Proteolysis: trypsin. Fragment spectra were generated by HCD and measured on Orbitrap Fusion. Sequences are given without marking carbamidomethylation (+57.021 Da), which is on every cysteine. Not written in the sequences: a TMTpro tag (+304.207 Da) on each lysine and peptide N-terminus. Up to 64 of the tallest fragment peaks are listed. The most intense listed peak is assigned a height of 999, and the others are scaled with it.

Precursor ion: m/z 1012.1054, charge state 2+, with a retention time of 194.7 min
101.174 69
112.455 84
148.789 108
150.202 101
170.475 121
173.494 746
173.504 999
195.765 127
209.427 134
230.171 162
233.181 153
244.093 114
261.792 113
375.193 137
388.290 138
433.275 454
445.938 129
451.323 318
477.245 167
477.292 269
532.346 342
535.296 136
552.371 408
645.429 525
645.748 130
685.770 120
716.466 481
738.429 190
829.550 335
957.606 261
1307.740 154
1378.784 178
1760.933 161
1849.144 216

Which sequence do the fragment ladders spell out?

The 2+ precursor at m/z 1012.1054 corresponds to a neutral mass of 2022.196 Da.

y series, read from the C-terminus, starting from water plus a proton (19.018):
y1 451.323: +432.305 = K(+304.21)
y2 552.371: +101.048 = T
y4 738.429: +186.058 = possibly A + D, or E + G (order not shown)
y ion 1307.740: +569.311 = a gap, not read here
y ion 1378.784: +71.044 = A
From the last y ion up to MH+: 644.42 = a gap, not read here

b series, reading in from the N-terminus, initial value a proton (1.007):
b1 433.275: +432.268 = Q with the terminal +304.21
b2 532.346: +99.071 = V
b3 645.429: +113.083 = L/I
b4 716.466: +71.037 = A
b5 829.550: +113.084 = L/I
b6 957.606: +128.056 = Q

Between the cleavages of b 957.606 and y 738.429, by the precursor mass: 328.18 = a gap, not read here

What the steps support is QVLALQ(328.18 Da)(186.058 Da)TK; they leave the rest open. Each L may be isoleucine.

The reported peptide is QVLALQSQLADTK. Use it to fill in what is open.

SQL weighs 328.175, for the gap of 328.18.
AD weighs 186.064, for the gap of 186.058.
Peptide mass: 2022.197 Da (calculated).

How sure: confident, 99%
Peak labels:
y1: 451.323
y2: 552.371
y4: 738.429
y9: 1307.740
y10: 1378.784
b1: 433.275
b2: 532.346
b3: 645.429
b4: 716.466
b5: 829.550
b6: 957.606